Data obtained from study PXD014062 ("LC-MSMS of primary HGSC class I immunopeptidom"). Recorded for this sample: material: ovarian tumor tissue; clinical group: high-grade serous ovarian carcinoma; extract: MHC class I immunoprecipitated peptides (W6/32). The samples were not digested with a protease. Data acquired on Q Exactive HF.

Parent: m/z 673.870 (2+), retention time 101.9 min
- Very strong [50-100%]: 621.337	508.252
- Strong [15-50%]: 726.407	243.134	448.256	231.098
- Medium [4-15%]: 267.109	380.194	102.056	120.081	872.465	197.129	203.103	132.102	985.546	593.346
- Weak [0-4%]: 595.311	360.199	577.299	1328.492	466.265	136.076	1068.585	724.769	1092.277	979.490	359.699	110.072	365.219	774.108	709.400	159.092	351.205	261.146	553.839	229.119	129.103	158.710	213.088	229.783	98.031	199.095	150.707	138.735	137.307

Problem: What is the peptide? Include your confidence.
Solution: [+42.0106]-SHIQIPPGLTEL
How sure: firm

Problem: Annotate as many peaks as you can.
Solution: {"132.102": "y1 +L", "261.146": "y2 +E", "726.407": "y7", "267.109": "b2 +[+42.0106]-SH", "380.194": "b3 +I", "508.252": "b4 +Q", "621.337": "b5 +I", "359.699": "b6^2+ +P", "872.465": "b8 +PG", "985.546": "b9 +L", "243.134": "y2-H2O", "1068.585": "b10-H2O", "102.056": "a1", "593.346": "a5", "203.103": "int(TE-CO)", "213.088": "int(TE-H2O)", "231.098": "int(TE)", "365.219": "int(IPPG)", "466.265": "int(PPGLT)", "595.311": "int(PPGLTE)", "110.072": "imm. H"}

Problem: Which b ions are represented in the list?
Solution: b2, b3, b4, b5, b6, b8 and b9.